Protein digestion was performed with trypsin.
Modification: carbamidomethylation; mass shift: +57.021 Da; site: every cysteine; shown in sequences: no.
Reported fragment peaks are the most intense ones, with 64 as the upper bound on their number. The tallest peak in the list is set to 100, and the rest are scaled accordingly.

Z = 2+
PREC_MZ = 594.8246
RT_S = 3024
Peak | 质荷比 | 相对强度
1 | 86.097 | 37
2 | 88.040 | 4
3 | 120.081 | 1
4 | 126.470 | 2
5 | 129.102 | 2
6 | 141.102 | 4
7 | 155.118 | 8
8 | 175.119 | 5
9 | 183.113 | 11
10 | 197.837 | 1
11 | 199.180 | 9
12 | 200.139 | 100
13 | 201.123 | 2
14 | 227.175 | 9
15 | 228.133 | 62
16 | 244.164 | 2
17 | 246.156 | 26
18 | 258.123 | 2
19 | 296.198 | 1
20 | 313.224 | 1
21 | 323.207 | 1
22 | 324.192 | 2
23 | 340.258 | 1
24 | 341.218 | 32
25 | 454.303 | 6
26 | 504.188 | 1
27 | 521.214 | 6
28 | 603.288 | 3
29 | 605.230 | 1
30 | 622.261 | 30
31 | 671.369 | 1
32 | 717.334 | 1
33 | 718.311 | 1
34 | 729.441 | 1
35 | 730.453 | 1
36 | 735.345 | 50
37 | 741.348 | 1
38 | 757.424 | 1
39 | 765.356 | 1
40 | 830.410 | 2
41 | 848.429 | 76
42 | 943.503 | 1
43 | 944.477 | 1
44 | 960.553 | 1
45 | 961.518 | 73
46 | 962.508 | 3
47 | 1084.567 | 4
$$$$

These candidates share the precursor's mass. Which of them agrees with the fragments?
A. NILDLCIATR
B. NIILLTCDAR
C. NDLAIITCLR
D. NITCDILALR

It is B, NIILLTCDAR. Series b and y, matched ions: 5 for A, 10 for B, 1 for C and 5 for D.

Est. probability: 99%
Explained peaks: 175.119 = y(1), 246.156 = y(2), 521.214 = y(4), 622.261 = y(5), 735.345 = y(6), 848.429 = y(7), 961.518 = y(8), 228.133 = b(2), 341.218 = b(3), 454.303 = b(4), 504.188 = y(4)-NH3, 605.230 = y(5)-NH3, 717.334 = y(6)-H2O, 323.207 = b(3)-H2O, 324.192 = b(3)-NH3, 200.139 = a(2), 313.224 = a(3), 199.180 = int II-CO, 227.175 = int II, 340.258 = int IIL, 86.097 = L/I immonium, 88.040 = D immonium